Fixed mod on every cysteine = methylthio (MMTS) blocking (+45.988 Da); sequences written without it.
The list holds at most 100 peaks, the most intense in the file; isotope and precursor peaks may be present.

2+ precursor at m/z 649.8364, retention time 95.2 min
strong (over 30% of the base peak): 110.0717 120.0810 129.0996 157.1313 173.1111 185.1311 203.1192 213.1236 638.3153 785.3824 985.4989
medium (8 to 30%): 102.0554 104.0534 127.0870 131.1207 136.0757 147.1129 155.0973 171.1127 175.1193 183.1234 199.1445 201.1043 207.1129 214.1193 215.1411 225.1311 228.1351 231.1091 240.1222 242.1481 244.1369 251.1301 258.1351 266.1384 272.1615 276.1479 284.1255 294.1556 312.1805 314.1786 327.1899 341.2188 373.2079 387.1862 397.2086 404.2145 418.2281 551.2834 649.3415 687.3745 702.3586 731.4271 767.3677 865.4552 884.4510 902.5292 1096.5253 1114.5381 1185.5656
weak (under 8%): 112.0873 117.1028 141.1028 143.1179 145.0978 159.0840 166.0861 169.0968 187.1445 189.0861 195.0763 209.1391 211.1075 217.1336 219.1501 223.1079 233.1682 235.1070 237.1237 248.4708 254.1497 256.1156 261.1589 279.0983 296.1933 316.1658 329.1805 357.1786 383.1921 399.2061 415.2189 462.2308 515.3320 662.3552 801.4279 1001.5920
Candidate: LAETVFSFQEK
Probability: 0.99
Lower-ranked matches: none found
Calculated monoisotopic mass: 1297.6554 Da
Precursor mass error: +2.2 ppm
Explained intensity: 38%
Cleavages seen: 8 of 10
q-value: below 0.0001
Protein: Dynein heavy chain, cytosolic (DYNC1H1, F1NKL4)
Species: Gallus gallus
Residues whose order the peaks leave open: L1-A2, Q9-E10
Peak labels: y1 +K = 147.1129 | y3 +QE = 404.2145 | y4 +F = 551.2834 | y5 +S = 638.3153 | y6 +F = 785.3824 | y7 +V = 884.4510 | y8 +T = 985.4989 | y9 +E = 1114.5381 | b2 +LA = 185.1311 | b4 +ET = 415.2189 | y3-NH3 = 387.1862 | y6-H2O = 767.3677 | y9-H2O = 1096.5253 | b4-H2O = 397.2086 | a2 = 157.1313 | imm E = 102.0554 | imm F = 120.0810

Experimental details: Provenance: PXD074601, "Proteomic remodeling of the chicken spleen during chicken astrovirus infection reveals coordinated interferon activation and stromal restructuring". The sample was taken from Gallus gallus. Recorded for this sample: strain: specific-pathogen-free White Leghorn; material: spleen; time: 4 days post-infection. Digestion: trypsin. The experiment used Q Exactive as its mass spectrometer.